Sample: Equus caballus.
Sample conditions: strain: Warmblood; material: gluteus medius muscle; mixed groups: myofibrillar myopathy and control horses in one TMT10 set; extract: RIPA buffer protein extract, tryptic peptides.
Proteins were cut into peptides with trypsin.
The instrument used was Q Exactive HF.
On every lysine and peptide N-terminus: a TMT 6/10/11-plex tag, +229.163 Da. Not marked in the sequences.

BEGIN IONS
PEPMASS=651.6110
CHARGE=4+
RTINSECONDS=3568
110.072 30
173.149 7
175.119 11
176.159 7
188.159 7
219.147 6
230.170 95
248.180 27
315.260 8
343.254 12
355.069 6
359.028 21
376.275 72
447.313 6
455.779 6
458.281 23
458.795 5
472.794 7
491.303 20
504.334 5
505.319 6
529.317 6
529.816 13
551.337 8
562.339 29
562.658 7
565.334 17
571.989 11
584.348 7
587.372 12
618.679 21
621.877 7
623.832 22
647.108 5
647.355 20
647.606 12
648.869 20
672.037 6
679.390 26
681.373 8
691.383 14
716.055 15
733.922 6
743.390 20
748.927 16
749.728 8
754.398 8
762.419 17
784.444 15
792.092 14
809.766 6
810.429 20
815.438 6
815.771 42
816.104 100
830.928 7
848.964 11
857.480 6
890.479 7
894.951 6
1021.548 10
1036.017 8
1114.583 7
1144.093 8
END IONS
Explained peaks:
376.275	y1
491.303	y2
562.339	y3
691.383	y4
762.419	y5
890.479	y6
623.832	y9++
894.951	y14++
716.055	y15+++
754.398	y16+++
343.254	b1
458.281	b2
472.794	b4++
529.816	b5++
565.334	b6++
621.877	b7++
679.390	b8++
857.480	b11++
571.989	b11+++
1021.548	b14++
681.373	b14+++
1114.583	b16++
743.390	b16+++
748.927	b9-NH3++
784.444	b10-NH3++
848.964	b11-NH3++
315.260	a1
647.108	precursor-H2O++++
647.355	precursor-NH3++++
230.170	whole tag
647.606	precursor-NH3++++ iso1
Best match: LDKENAIDRAEQAEADK
Reliability: low
Not ruled out: LDKENALDRAEQAEADK - low
These differ only by I and L, which have the same mass.